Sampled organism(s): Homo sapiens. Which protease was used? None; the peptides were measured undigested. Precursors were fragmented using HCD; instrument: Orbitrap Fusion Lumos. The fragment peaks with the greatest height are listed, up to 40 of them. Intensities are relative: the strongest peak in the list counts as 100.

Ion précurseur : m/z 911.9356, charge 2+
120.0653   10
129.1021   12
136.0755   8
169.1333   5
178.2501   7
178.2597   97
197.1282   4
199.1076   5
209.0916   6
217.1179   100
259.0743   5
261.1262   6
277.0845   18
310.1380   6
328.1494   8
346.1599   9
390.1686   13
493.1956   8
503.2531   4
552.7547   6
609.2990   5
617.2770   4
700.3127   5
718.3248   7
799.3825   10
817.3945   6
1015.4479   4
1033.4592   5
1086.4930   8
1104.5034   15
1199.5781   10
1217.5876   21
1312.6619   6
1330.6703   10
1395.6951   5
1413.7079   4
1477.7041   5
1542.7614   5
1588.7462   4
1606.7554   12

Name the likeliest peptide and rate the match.
ETEEKTVSEALLM(ox)EPT (confidence 99%)

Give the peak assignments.
120.0653 [y1]; 199.1076 [y2-18]; 217.1179 [y2]; 259.0743 [int. M(ox)E-18]; 261.1262 [int. LM(ox)]; 277.0845 [int. M(ox)E]; 328.1494 [y3-18]; 346.1599 [y3]; 390.1686 [int. LM(ox)E]; 493.1956 [y4]; 503.2531 [int. LLM(ox)E]; 552.7547 [b10(2+)]; 609.2990 [b11(2+)]; 617.2770 [b5]; 700.3127 [b6-18]; 718.3248 [b6]; 799.3825 [b7-18]; 817.3945 [b7]; 1015.4479 [b9-18]; 1033.4592 [b9]; 1086.4930 [b10-18]; 1104.5034 [b10]; 1199.5781 [b11-18]; 1217.5876 [b11]; 1312.6619 [b12-18]; 1330.6703 [b12]; 1413.7079 [b13-64]; 1477.7041 [b13]; 1588.7462 [b14-18]; 1606.7554 [b14]

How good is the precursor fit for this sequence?
The theoretical m/z is 911.9350, which gives an error of +0.7 ppm.

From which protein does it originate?
SPARC-like protein 1 (SPARCL1, Q14515), residues 310 to 325.

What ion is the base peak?
The ion observed at m/z 217.1179 is y2. It represents the last 2 residues (PT), charge 1+.